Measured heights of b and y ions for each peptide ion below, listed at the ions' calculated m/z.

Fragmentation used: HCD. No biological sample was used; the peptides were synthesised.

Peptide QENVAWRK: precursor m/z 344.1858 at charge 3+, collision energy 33
147.1128	49	y1+
280.6688	22	y4++
303.2139	27	y2+
372.1514	9	b3+
489.2932	94	y3+
560.3303	100	y4+
659.3987	13	y5+
773.4417	5	y6+

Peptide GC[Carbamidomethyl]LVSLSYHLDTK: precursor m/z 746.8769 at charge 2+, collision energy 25
147.1128	5	y1+
218.0594	40	b2+
248.1605	33	y2+
331.1435	65	b3+
363.1874	10	y3+
430.2119	18	b4+
476.2715	8	y4+
517.2439	6	b5+
532.2745	6	y9++
581.8088	11	y10++
613.3304	13	y5+
630.3279	4	b6+
638.3508	23	y11++
718.3661	4	y12++
776.3937	14	y6+
863.4258	42	y7+
976.5098	21	y8+
1017.4822	10	b9+
1063.5419	100	y9+
1130.5663	7	b10+
1162.6102	47	y10+
1245.5933	26	b11+
1275.6943	15	y11+
1346.6409	3	b12+

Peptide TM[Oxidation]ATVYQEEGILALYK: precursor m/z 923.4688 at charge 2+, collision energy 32
147.1128	15	y1+
249.0903	100	b2+
310.1761	37	y2+
320.1275	55	b3+
421.1751	41	b4+
423.2602	25	y3+
494.2973	40	y4+
520.2436	11	b5+
607.3813	34	y5+
683.3069	3	b6+
713.3848	1	y12++
720.4655	6	y6+
777.4869	27	y7+
811.3655	2	b7+
906.5295	22	y8+
940.4081	1	b8+
1035.5721	33	y9+
1069.4507	1	b9+
1126.4722	4	b10+
1163.6306	27	y10+
1239.5562	2	b11+
1326.6940	79	y11+
1425.7625	23	y12+
1526.8101	16	y13+
1597.8472	20	y14+

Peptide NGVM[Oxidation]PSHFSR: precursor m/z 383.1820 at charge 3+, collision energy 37
172.0717	15	b2+
175.1190	42	y1+
205.1133	2	y3++
262.1510	54	y2+
271.1401	5	b3+
273.6428	49	y4++
317.1588	21	y5++
365.6852	26	y6++
409.2194	100	y3+
439.2029	3	y7++
546.2783	59	y4+
633.3104	62	y5+
730.3631	67	y6+

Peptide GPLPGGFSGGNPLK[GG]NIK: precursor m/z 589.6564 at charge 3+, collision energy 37
147.1128	12	y1+
155.0815	100	b2+
260.1969	5	y2+
268.1656	9	b3+
374.2398	15	y3+
413.7609	18	y6++
479.2613	1	b6+
571.3198	1	y10++
616.3777	27	y4+
644.8541	1	y11++
729.4617	11	y5+
750.4019	12	y14++
826.5145	47	y6+
940.5574	5	y7+
941.4476	2	b11+
997.5789	6	y8+
1054.6003	10	y9+
1141.6324	14	y10+
1345.7223	2	y12+
1402.7438	4	y13+

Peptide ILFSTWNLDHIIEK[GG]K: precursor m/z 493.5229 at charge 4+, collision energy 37
147.1128	95	y1+
227.1754	97	b2+
374.2438	18	b3+
389.2507	100	y2+
441.2638	42	y6++
461.2758	13	b4+
498.7773	24	y7++
518.2933	56	y3+
555.3193	10	y8++
612.3408	50	y9++
631.3774	99	y4+
705.3804	20	y10++
744.4614	55	y5+
881.5203	38	y6+
996.5472	27	y7+

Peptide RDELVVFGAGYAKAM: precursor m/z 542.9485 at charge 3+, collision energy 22
150.0583	17	y1+
221.0954	8	y2+
307.1689	3	b5++
320.6598	3	y6++
349.1904	6	y3+
356.1783	7	y7++
356.7030	18	b6++
384.6891	11	y8++
420.2275	17	y4+
430.2372	21	b7++
458.2233	37	y9++
458.7480	57	b8++
494.2665	14	b9++
507.7575	6	y10++
514.2620	10	b4+
522.7773	7	b10++
583.2908	18	y5+
604.3090	3	b11++
613.3304	61	b5+
640.3123	69	y6+
703.8750	4	b13++
711.3494	20	y7+
712.3988	100	b6+
739.3936	26	b14++
768.3709	49	y8+
859.4672	18	b7+
915.4393	25	y9+
916.4887	25	b8+
1014.5077	4	y10+
1044.5472	6	b10+
1278.6477	3	b12+

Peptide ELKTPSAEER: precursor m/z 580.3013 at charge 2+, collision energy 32
175.1190	6	y1+
243.1339	2	b2+
304.1616	9	y2+
344.6667	5	y6++
371.2289	4	b3+
395.1905	1	y7++
459.2380	12	y8++
472.2766	11	b4+
504.2412	1	y4+
515.7800	3	y9++
591.2733	6	y5+
688.3260	100	y6+
789.3737	41	y7+
917.4687	13	y8+

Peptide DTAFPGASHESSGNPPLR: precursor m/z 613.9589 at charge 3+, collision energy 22
217.0819	5	b2+
288.1190	12	b3+
435.1874	9	b4+
482.3085	1	y4+
654.8182	3	y13++
703.3445	100	y14++
776.8788	18	y15++
812.3973	26	y16++

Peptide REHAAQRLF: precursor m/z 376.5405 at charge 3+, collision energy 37
166.0863	22	y1+
212.1086	64	b3++
247.6271	12	b4++
279.1703	4	y2+
283.1457	4	b5++
286.1510	83	b2+
347.1750	5	b6++
423.2099	100	b3+
425.2256	3	b7++
435.2714	11	y3+
494.2470	9	b4+
563.3300	37	y4+
565.2841	8	b5+
634.3671	57	y5+
693.3427	3	b6+
705.4042	29	y6+